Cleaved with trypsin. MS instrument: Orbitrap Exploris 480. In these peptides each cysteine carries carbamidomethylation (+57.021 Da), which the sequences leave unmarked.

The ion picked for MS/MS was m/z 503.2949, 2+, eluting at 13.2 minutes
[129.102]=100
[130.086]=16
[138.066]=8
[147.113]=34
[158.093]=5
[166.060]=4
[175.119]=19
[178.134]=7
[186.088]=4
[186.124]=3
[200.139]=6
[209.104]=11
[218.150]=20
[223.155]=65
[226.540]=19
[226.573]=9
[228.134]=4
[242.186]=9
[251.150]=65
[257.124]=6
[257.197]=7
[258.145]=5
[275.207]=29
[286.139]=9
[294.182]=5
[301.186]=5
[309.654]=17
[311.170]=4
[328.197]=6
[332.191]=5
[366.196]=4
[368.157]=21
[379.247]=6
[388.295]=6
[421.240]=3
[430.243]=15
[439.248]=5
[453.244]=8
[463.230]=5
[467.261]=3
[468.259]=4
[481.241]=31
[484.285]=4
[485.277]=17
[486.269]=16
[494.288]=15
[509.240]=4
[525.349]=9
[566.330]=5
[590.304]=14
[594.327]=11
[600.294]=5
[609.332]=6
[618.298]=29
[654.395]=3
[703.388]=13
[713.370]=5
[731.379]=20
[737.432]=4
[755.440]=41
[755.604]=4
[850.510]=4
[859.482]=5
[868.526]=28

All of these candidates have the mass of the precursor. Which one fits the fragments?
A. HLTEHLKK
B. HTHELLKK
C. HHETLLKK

Final answer: A, HLTEHLKK. Count the b and y ions that match: 15 for A, 10 for B and 10 for C.

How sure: 99%
Interpreted peaks:
ion	m/z
y1-H2O+	129.102
y1-NH3+	130.086
y1+	147.113
a2+	223.155
int LK	242.186
b2+	251.150
y2-H2O+	257.197
y2+	275.207
b5++	309.654
b6++	366.196
int TEH	368.157
int HLK	379.247
y3+	388.295
b7-H2O++	421.240
b7++	430.243
a4+	453.244
b4-H2O+	463.230
b4+	481.241
p-H2O++	494.288
y4+	525.349
a5+	590.304
b5-H2O+	600.294
b5+	618.298
y5+	654.395
a6+	703.388
b6-H2O+	713.370
b6+	731.379
y6-H2O+	737.432
y6+	755.440
y7-H2O+	850.510
b7+	859.482
y7+	868.526